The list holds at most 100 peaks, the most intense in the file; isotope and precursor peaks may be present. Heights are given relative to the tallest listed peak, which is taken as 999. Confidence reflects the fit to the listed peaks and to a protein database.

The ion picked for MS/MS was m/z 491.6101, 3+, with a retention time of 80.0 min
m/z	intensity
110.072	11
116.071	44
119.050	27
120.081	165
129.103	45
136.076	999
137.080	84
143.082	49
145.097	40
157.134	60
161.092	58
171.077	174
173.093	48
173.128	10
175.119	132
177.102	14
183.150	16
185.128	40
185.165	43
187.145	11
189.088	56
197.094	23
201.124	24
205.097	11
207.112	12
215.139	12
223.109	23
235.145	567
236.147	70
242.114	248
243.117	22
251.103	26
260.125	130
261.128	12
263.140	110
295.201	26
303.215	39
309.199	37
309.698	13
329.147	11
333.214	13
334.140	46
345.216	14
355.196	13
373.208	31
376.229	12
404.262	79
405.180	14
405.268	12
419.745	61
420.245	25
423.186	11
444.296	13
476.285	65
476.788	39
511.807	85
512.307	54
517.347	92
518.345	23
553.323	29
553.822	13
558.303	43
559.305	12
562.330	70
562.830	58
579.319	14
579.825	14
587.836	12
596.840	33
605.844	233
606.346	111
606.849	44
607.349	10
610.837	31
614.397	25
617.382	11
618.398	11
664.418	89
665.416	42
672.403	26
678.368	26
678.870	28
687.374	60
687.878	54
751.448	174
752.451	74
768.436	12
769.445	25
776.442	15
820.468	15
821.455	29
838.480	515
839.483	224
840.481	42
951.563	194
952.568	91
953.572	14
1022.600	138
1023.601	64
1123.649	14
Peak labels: 175.12 = y1 +R | 303.22 = y2 +K | 404.26 = y3 +T | 517.35 = y4 +L | 664.42 = y5 +F | 751.45 = y6 +S | 376.23 = y6^2+ | 838.48 = y7 +S | 419.75 = y7^2+ | 951.56 = y8 +L | 476.29 = y8^2+ | 1022.60 = y9 +A | 511.81 = y9^2+ | 1123.65 = y10 +T | 562.33 = y10^2+ | 605.84 = y11^2+ +S | 687.37 = y12^2+ +Y | 263.14 = b2 +VY | 820.47 = y7-H2O | 821.46 = y7-NH3 | 553.32 = y10-H2O^2+ | 596.84 = y11-H2O^2+ | 678.37 = y12-H2O^2+ | 678.87 = y12-NH3^2+ | 235.15 = a2 | 145.10 = internal-TA-CO | 157.13 = internal-AL-CO | 161.09 = internal-ST-CO | 171.08 = internal-ST-H2O | 173.09 = internal-TA | 173.13 = internal-LS-CO | 185.13 = internal-AL | 187.15 = internal-LT-CO | 189.09 = internal-ST | 201.12 = internal-LS | 215.14 = internal-LT | 223.11 = internal-YS-CO | 242.11 = internal-STA-H2O | 251.10 = internal-YS | 260.13 = internal-STA | 373.21 = internal-STAL | 423.19 = internal-YSTA | 120.08 = imm F | 136.08 = imm Y | 137.08 = imm Y iso1 | 236.15 = a2 iso1 | 243.12 = internal-STA-H2O iso1 | 261.13 = internal-STA iso1 | 405.27 = y3 iso1 | 420.25 = y7^2+ iso1 | 476.79 = y8^2+ iso1 | 512.31 = y9^2+ iso1 | 553.82 = y10-H2O^2+ iso1 | 562.83 = y10^2+ iso1 | 606.35 = y11^2+ iso1 | 606.85 = y11^2+ iso2 | 607.35 = y11^2+ iso3 | 665.42 = y5 iso1 | 687.88 = y12^2+ iso1 | 752.45 = y6 iso1 | 839.48 = y7 iso1 | 840.48 = y7 iso2 | 952.57 = y8 iso1 | 953.57 = y8 iso2 | 1023.60 = y9 iso1
Peptide: VYSTALSSFLTKR
Match confidence: firm
Lower-ranked matches: -
Chemical formula: C67H109N17O20; Calculated mass: 1471.8035 Da; Precursor error: +3.4 ppm; Explained intensity: 89%; Protein: Myb-binding protein 1A (MYBBP1A, Q9BQG0); Protein's organism: Homo sapiens; Neutral mass: 1471.808 Da

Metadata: The sample was sourced from Homo sapiens. Sample conditions: treatment: SP1 motif DNA; method: label-free; reduction/alkylation: TCEP and MMTS. Protease: trypsin. The fragmentation method was HCD.